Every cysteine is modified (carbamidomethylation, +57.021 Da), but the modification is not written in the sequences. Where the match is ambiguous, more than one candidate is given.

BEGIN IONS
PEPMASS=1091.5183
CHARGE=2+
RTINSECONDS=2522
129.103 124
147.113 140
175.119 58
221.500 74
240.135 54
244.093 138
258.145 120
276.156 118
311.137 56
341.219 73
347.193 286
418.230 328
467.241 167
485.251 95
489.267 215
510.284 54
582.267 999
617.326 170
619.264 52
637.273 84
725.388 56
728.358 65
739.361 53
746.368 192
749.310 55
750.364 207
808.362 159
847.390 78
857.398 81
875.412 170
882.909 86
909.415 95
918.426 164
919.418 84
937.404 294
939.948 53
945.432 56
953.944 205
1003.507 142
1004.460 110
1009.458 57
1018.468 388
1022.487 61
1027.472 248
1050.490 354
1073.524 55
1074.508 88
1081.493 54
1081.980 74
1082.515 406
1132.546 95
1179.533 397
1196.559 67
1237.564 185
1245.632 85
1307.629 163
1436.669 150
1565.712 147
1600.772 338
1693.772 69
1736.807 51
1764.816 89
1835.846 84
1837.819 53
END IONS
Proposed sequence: FYRDPEEIEKEEQAAAEK, 0.99
Modifications: none | Formula: C95H144N24O35 | Calculated mass: 2181.0226 Da | Error: -0.2 ppm | Intensity explained: 77% | Residues whose order the peaks leave open: F1-Y2, P5-E6
Assigned peaks:
129.10	y1-H2O+
147.11	y1+
258.15	y2-H2O+
276.16	y2+
311.14	b2+
347.19	y3+
418.23	y4+
467.24	b3+
489.27	y5+
582.27	b4+
617.33	y6+
728.36	y7-H2O+
746.37	y7+
808.36	b6+
847.39	b13++
857.40	y8-H2O+
875.41	y8+
882.91	b14++
909.42	b15-H2O++
918.43	b15++
937.40	b7+
945.43	b16-NH3++
953.94	b16++
1003.51	y9+
1009.46	b17-H2O++
1018.47	b17++
1050.49	b8+
1082.52	precursor-H2O++
1132.55	y10+
1179.53	b9+
1245.63	y11+
1307.63	b10+
1436.67	b11+
1565.71	b12+
1600.77	y14+
1693.77	b13+
1736.81	a14+
1764.82	b14+
1835.85	b15+

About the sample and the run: This sample is of Homo sapiens origin. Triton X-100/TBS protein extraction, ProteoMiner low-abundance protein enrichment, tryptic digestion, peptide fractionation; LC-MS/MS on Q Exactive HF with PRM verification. Experimental condition: material: kidney tissue; method: LC-MS/MS, Q Exactive HF. The technique used to fragment the peptides was HCD.